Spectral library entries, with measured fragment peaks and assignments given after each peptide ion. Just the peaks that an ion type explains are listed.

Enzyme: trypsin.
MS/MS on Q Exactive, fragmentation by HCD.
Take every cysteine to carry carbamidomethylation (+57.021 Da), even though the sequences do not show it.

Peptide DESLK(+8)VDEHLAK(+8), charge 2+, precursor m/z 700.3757
102.056 16 immonium E
110.072 100 immonium H
137.117 97 y1-H2O
155.127 59 y1
185.128 15 int. LA
217.082 27 a2
226.164 86 y2
245.077 75 b2
314.099 67 b3-H2O
332.109 67 b3
531.253 72 b9++
819.437 73 y7
924.439 20 b8
Estimated probability: 0.99

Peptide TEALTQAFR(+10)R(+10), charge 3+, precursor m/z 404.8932
101.072 26 immonium Q
102.056 18 immonium E
120.081 64 immonium F
167.118 4 y1-H2O
185.128 72 y1
203.103 72 a2
213.087 4 b2-H2O
231.098 32 b2
349.204 8 y5++
399.729 28 y6++
456.272 22 y7++
482.783 6 y8-H2O++
491.790 100 y8++
547.304 13 y9-H2O++
556.310 29 y9++
798.446 9 y6
Estimated probability: 0.99

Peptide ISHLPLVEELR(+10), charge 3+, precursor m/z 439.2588
102.056 44 immonium E
110.072 68 immonium H
173.129 24 a2
183.151 8 int. LP-CO
185.128 98 y1
201.124 23 b2
211.145 9 int. LP
225.099 21 int. SH
229.118 12 int. VE
251.152 10 int. HL
274.664 8 b5++
298.211 66 y2
320.172 11 b3-H2O
338.183 61 b3
342.203 7 int. LVE
427.254 29 y3
435.236 10 int. SHLP
451.274 37 b4
538.284 22 y4-H2O
548.318 27 b5
556.298 100 y4
655.368 40 y5
661.400 24 b6
Estimated probability: 0.99

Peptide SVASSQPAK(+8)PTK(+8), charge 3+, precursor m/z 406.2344
101.072 14 immonium Q
137.117 22 y1-H2O
155.128 8 y1
159.113 100 a2
187.108 15 b2
256.175 2 y2
305.207 7 int. PAK(+8)
329.219 2 y6++
353.228 21 y3
384.732 4 y7-NH3++
489.337 3 y4
515.796 4 y10++
639.411 2 y6-H2O
657.428 28 y6
Estimated probability: 0.99

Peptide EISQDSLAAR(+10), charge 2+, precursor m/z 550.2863
101.072 18 immonium Q
102.055 12 a1
173.130 5 int. IS-CO
183.114 7 int. IS-H2O
185.128 33 y1
198.088 3 int. SQ-H2O
201.124 9 int. IS
215.139 100 a2
216.098 14 int. SQ
225.124 11 b2-H2O
243.135 13 b2
256.164 12 y2
311.173 5 int. ISQ-H2O
312.156 8 b3-H2O
327.201 21 y3
329.184 3 int. ISQ
331.127 8 int. SQD
376.703 6 y7-H2O++
420.710 6 y8-NH3++
440.287 9 y4
527.319 33 y5
642.347 44 y6
753.377 15 y7-NH3
770.402 15 y7
839.429 6 y8-H2O
857.438 62 y8
Estimated probability: 0.99